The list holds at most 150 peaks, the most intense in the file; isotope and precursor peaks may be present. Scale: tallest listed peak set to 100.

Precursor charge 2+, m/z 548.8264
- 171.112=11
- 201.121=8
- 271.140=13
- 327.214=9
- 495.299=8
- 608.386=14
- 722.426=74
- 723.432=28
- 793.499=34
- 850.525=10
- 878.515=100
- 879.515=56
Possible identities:
- GIRPAINVGLS (medium)
- GIRPAINVGIS (very low)
- GLRPAINVGIS (very low)
Leucine and isoleucine cannot be told apart here.
Measured neutral mass: 1095.638 Da
Labelled peaks under the best match: 171.112: b2 | 327.214: b3 | 495.299: b5 | 608.386: b6 | 722.426: b7 | 878.515: b9 | 201.121: y2-18 | 850.525: a9 | 271.140: internal NVG | 723.432: b7 M+1 | 879.515: b9 M+1

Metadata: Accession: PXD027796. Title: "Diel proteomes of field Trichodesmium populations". Recorded for this sample: organism: Trichodesmium; material: colonies of mixed morphology; setting: open ocean surface, subtropical Atlantic; extract: SDS protein extract, tryptic digest. The protease here was trypsin. Spectra were acquired on Q Exactive HF.